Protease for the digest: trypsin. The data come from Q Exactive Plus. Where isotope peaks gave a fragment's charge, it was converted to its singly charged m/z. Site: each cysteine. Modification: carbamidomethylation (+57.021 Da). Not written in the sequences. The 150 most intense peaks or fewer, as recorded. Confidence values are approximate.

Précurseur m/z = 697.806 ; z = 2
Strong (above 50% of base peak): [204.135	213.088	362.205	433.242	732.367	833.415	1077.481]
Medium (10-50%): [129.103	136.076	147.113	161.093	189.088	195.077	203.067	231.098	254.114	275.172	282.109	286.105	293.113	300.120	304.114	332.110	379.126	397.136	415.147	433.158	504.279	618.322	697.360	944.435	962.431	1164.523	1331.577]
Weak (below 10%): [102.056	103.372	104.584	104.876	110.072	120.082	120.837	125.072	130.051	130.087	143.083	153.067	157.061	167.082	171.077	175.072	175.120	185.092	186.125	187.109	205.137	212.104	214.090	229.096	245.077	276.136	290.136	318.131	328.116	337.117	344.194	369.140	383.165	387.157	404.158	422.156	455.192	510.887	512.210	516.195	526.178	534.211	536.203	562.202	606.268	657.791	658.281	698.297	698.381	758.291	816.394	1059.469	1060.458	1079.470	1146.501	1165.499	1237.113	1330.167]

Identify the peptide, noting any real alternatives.
* [+42.0106]-STSDETNNAASAGK (99%)

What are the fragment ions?
| m/z | ion |
|---|---|
| 102.056 | a1 |
| 129.103 | y1-H2O |
| 130.051 | b1 |
| 130.087 | y1-NH3 |
| 143.083 | int. AA |
| 147.113 | y1 |
| 161.093 | int. TS-CO |
| 171.077 | int. TS-H2O |
| 175.072 | int. SD-CO |
| 186.125 | y2-H2O |
| 187.109 | y2-NH3 |
| 189.088 | int. TS |
| 203.067 | int. SD |
| 204.135 | y2 |
| 205.137 | y2 13C |
| 213.088 | b2-H2O |
| 214.090 | b2-H2O 13C |
| 229.096 | int. NN |
| 231.098 | b2 |
| 245.077 | int. DE |
| 275.172 | y3 |
| 286.105 | int. TSD-H2O |
| 290.136 | a3 |
| 300.120 | b3-H2O |
| 304.114 | int. TSD |
| 318.131 | b3 |
| 332.110 | int. SDE |
| 344.194 | y4-H2O |
| 362.205 | y4 |
| 415.147 | b4-H2O |
| 433.158 | b4 |
| 433.242 | y5 |
| 504.279 | y6 |
| 562.202 | b5 |
| 618.322 | y7 |
| 732.367 | y8 |
| 816.394 | y9-NH3 |
| 833.415 | y9 |
| 1059.469 | y11-H2O |
| 1060.458 | y11-NH3 |
| 1077.481 | y11 |
| 1146.501 | y12-H2O |
| 1164.523 | y12 |

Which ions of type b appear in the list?
b1, b2, b3, b4 and b5.

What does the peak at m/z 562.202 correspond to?
Assignment for m/z 562.202: b5, i.e. the first 5 residues (STSDE), charge 1+.

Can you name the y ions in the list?
y1, y2, y3, y4, y5, y6, y7, y8, y9, y11 and y12.